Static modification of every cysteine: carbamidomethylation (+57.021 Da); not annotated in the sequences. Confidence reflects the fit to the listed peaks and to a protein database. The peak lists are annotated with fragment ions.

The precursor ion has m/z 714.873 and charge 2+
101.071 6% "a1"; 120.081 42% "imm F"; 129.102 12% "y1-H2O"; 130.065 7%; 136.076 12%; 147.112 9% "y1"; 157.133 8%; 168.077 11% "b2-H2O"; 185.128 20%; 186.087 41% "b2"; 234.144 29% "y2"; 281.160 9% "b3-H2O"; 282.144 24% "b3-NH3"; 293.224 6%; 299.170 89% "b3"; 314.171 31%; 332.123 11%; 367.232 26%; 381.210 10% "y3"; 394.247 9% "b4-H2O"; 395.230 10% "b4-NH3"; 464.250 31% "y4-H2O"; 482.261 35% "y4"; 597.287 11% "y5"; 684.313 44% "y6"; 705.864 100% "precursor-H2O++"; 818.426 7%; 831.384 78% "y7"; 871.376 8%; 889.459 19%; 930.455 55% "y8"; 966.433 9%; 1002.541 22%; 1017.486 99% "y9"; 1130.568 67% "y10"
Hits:
1) QGLLSVFSDTFSK | 99%
Chemical formula: C65H101N15O21 | Theoretical neutral mass: 1427.7296 Da | Bond coverage: 11 of 12 | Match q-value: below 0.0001 | Neutral mass: 1427.731 Da

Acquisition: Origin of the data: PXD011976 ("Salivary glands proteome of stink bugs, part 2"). Sampled organism(s): Nezara viridula. Salivary gland proteomes of two phytophagous stink bugs, the invasive brown marmorated stink bug and the native southern green stink bug, were characterised by LC-MS/MS to compare salivary protein functions relevant to plant-insect interactions. This part of the dataset holds the southern green stink bug sample. The sample: material: salivary glands; sex and stage: mature female; extract: soluble protein extract, trypsin digest. Proteins were subjected to digestion with trypsin. Data were collected on Q Exactive Plus.